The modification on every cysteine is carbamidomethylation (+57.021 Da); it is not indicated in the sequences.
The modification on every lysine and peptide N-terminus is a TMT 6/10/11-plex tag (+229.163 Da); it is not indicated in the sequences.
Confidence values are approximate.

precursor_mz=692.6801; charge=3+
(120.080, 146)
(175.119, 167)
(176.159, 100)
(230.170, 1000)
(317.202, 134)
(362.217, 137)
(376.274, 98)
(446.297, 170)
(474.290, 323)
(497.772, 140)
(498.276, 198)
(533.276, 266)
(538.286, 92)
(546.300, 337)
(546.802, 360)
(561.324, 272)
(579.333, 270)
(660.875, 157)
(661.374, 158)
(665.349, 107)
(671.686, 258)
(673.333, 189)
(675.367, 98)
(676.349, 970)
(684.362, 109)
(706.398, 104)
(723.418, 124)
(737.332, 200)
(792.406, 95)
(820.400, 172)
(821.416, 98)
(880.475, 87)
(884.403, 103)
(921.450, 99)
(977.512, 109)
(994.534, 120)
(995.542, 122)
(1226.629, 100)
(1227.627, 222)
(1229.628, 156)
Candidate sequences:
- STDM[Oxidation]GFTPPSSPPTRPR [90%]
Modified residues: oxidation on M4; Explained intensity: 49%; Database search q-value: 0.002; Measured neutral mass: 2075.018 Da
Annotated peaks:
(120.080, 146) immonium F
(175.119, 167) y1
(176.159, 100) unknown
(230.170, 1000) intact tag
(317.202, 134) b1
(362.217, 137) y6^2
(376.274, 98) unknown
(446.297, 170) unknown
(474.290, 323) unknown
(497.772, 140) y9^2
(498.276, 198) unknown
(533.276, 266) b3
(538.286, 92) unknown
(546.300, 337) y10^2
(546.802, 360) y10^2 iso1
(561.324, 272) unknown
(579.333, 270) unknown
(660.875, 157) unknown
(661.374, 158) unknown
(665.349, 107) unknown
(671.686, 258) unknown
(673.333, 189) b5-CH4SO
(675.367, 98) unknown
(676.349, 970) unknown
(684.362, 109) unknown
(706.398, 104) y6-NH3
(723.418, 124) y6
(737.332, 200) b5
(792.406, 95) unknown
(820.400, 172) b6-CH4SO
(821.416, 98) unknown
(880.475, 87) unknown
(884.403, 103) b6
(921.450, 99) b7-CH4SO
(977.512, 109) y9-NH3
(994.534, 120) y9
(995.542, 122) y9 iso1
(1226.629, 100) unknown
(1227.627, 222) unknown
(1229.628, 156) unknown

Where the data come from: Species in the dataset: Homo sapiens and Mus musculus. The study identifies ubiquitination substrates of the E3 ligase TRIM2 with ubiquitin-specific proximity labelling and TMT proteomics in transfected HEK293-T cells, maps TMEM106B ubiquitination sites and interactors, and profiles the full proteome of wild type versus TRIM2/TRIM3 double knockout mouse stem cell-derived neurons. Sample details: method: TMT isobaric labelling, high pH reversed-phase fractionation, nanoLC-MS/MS DDA; fraction: fraction 10. Digestion enzyme: trypsin. Spectra were acquired by HCD fragmentation.